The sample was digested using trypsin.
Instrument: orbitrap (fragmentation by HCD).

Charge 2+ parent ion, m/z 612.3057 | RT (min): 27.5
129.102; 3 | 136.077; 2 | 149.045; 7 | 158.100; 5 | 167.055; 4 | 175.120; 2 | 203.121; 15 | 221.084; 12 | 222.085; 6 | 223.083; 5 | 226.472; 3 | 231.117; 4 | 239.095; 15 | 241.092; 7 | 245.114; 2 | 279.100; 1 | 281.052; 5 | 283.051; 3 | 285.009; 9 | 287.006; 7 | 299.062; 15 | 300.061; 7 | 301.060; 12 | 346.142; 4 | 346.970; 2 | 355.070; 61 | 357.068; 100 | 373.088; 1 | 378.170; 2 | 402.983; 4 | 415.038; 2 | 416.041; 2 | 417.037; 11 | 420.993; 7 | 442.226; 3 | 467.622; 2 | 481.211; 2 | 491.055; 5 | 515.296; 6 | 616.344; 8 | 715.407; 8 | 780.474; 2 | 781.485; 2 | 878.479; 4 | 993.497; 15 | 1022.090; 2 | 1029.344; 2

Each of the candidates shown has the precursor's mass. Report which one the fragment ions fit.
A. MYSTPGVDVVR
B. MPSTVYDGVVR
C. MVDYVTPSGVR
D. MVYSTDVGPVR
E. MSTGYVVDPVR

C, that is, MVDYVTPSGVR.

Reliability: 0.99
Peak annotations:
imm(Y) 136.077
y1 175.120
a2 203.121
b2 231.117
b3 346.142
y5 515.296
y6 616.344
y7 715.407
y8 878.479
y9 993.497